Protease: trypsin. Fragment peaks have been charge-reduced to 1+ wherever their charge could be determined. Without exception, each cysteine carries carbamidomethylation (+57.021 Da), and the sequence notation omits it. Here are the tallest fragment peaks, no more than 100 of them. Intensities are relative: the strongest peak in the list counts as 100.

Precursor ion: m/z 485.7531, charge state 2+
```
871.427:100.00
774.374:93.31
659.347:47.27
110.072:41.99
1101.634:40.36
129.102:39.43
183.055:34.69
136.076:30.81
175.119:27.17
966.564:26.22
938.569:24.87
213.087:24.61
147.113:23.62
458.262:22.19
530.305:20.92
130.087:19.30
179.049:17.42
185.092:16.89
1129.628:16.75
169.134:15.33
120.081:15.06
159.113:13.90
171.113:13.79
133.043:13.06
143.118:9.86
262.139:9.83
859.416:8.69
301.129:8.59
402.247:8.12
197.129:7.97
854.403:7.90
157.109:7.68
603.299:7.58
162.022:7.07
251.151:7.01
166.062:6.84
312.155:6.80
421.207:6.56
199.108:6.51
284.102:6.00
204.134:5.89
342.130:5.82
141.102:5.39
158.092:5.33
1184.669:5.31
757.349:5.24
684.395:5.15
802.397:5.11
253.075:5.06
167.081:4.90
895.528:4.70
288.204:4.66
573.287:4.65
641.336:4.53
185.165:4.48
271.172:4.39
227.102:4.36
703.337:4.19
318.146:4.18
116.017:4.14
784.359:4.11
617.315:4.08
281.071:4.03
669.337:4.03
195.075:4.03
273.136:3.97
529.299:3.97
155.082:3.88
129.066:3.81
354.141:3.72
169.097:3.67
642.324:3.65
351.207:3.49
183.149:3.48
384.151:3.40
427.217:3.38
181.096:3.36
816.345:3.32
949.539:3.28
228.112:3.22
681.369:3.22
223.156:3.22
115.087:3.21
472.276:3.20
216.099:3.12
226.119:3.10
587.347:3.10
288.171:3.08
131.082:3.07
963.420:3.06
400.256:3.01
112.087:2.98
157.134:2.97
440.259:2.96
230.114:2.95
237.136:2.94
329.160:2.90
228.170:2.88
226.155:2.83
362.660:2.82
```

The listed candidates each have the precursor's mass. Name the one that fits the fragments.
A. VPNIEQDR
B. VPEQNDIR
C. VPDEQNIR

Candidate C: VPDEQNIR. Compare the matched b and y ions: 5 for A, 5 for B and 9 for C.

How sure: 0.99
Assigned peaks:
ion	m/z
Imm-R-NH3	112.087
y1-H2O	157.109
y1-NH3	158.092
a2	169.134
y1	175.119
b2	197.129
y2	288.204
b3	312.155
PDE internal	342.130
y3	402.247
y7-H2O++	427.217
y4	530.305
y5-H2O	641.336
y5-NH3	642.324
y5	659.347
y6-NH3	757.349
y6	774.374
y7-NH3	854.403
y7	871.427